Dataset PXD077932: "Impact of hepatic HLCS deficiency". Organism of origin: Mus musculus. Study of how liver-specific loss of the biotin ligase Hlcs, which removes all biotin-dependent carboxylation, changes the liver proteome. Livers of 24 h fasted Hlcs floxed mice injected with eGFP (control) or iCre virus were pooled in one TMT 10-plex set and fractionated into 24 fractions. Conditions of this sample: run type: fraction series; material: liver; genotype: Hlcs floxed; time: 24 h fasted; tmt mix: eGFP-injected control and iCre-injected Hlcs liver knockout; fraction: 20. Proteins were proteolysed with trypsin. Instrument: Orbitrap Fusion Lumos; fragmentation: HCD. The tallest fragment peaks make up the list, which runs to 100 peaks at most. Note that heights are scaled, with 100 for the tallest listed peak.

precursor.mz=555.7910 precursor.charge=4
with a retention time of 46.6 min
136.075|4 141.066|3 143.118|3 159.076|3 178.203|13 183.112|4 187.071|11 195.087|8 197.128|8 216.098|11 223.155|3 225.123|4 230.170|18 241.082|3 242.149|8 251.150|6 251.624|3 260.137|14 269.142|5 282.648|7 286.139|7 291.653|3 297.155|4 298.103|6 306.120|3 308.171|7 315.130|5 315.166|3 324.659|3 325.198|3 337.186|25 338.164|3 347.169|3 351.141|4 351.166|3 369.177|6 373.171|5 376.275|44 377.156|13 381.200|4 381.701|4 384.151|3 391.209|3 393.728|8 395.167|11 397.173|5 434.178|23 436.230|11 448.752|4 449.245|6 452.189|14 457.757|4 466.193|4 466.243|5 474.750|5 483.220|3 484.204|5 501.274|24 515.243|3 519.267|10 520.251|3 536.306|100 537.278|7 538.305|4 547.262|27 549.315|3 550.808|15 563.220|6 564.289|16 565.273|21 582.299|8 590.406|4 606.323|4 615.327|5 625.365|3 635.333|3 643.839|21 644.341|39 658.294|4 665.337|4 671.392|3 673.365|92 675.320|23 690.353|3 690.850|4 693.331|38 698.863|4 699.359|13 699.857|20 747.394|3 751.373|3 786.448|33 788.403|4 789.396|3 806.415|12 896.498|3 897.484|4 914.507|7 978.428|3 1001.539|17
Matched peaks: y1 +K[+229.1629] = 376.275, y2 +C[+57.0215] = 536.306, y3 +H = 673.365, y3++ = 337.186, y4 +L = 786.448, y4++ = 393.728, y5 +Q = 914.507, y5++ = 457.757, y6 +S = 1001.539, y6++ = 501.274, y7++ +V = 550.808, y8++ +E = 615.327, y9++ +G = 643.839, b3 +EQH = 395.167, b4 +G = 452.189, b5 +L = 565.273, b6 +Q = 693.331, b6++ = 347.169, b7 +L = 806.415, y5-NH3 = 897.484, y5-NH3++ = 449.245, y8-H2O++ = 606.323, y10-H2O++ = 698.863, y10-NH3++ = 699.359, b2-NH3 = 241.082, b3-H2O = 377.156, b4-H2O = 434.178, b5-H2O = 547.262, b6-H2O = 675.320, b6-H2O++ = 338.164, b7-H2O = 788.403, b7-NH3 = 789.396, a5 = 537.278, a6 = 665.337, internal GE-CO = 159.076, internal GE = 187.071, internal HG = 195.087, internal SQ = 216.098, internal LH-CO = 223.155, internal LQ = 242.149, internal LH = 251.150, internal GEV = 286.139, internal VSQ-H2O = 297.155, internal HGL = 308.171, internal QGE = 315.130, internal VSQ = 315.166, internal GEVS = 373.171, internal QHGL = 436.230, internal SQLH = 466.243, tag ion = 230.170, y10-NH3++ isotope = 699.857
Call: EQHGLQLQGEVSQLHC[+57.0215]K[+229.1629] - 99%
Mods: carbamidomethylation on C16 and a TMT 6/10/11-plex tag on K17 | Molecular formula: C91[13C]4H155N28[15N]O30S | Calculated monoisotopic mass: 2219.1320 Da | Precursor mass error: +1.3 ppm | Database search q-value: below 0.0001 | Species: Mus musculus | Measured neutral mass: 2219.135 Da